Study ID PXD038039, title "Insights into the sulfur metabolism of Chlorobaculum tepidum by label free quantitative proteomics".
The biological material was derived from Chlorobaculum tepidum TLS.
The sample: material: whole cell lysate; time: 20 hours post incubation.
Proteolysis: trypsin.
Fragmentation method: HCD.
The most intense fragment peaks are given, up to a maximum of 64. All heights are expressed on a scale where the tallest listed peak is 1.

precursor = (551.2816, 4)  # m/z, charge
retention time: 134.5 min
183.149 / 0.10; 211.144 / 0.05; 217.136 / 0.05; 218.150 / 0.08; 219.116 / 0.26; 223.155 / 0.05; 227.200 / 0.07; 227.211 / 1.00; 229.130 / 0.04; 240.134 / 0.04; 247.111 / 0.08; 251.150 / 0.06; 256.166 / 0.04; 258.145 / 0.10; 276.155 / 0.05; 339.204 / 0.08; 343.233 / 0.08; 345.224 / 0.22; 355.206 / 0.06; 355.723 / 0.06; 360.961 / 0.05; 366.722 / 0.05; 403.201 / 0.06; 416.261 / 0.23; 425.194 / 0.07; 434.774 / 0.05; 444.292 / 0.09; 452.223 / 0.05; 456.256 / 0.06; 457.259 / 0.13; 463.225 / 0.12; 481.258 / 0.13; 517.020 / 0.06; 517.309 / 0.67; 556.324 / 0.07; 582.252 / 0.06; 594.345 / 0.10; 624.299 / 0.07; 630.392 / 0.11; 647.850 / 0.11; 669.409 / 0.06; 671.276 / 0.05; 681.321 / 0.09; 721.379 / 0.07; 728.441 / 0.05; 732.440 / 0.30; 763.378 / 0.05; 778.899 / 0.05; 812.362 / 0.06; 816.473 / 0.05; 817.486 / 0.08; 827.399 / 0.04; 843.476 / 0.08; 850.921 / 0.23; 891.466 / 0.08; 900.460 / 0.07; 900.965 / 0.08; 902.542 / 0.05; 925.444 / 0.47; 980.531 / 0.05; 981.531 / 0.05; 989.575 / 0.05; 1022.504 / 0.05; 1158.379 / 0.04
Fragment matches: 218.150 [y2+]; 355.206 [y3+]; 843.476 [y7+]; 980.531 [y8+]; 647.850 [y11++]; 721.379 [y12++]; 481.258 [y12+++]; 778.899 [y13++]; 850.921 [y15++]; 900.460 [y16++]; 247.111 [b2+]; 403.201 [b4+]; 240.134 [b3-CH4SO+]; 339.204 [b4-CH4SO+]; 219.116 [a2+]; 900.965 [y16++ 13C]; 981.531 [y8+ 13C]
Peptide: M[Oxidation]VGVVGSDFGKEHFDLLHAK
Estimated probability: 99%
Competing matches: -
Mods: oxidation on M1
Precursor error: +1.5 ppm
Matched intensity: 22%
Bonds covered: 10 of 19
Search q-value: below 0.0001
Protein match: Carbohydrate kinase, PfkB family (CT0976, Q8KDR9)
Protein positions: 46-65
Protein's organism: Chlorobaculum tepidum
Neutral mass: 2201.097 Da
Residues whose order the peaks leave open: M1-V2, G3-V4, G6-S7, G10-E12, F14-L17, A19-K20
Likely also present: LMVHISEDPLTAVAR/3 at m/z 551.30, with 345.224 [y3+]; 416.261 [y4+]; 517.309 [y5+]; 594.345 [b5+]; 630.392 [y6+]; 925.444 [b8+]; 1022.504 [b9+]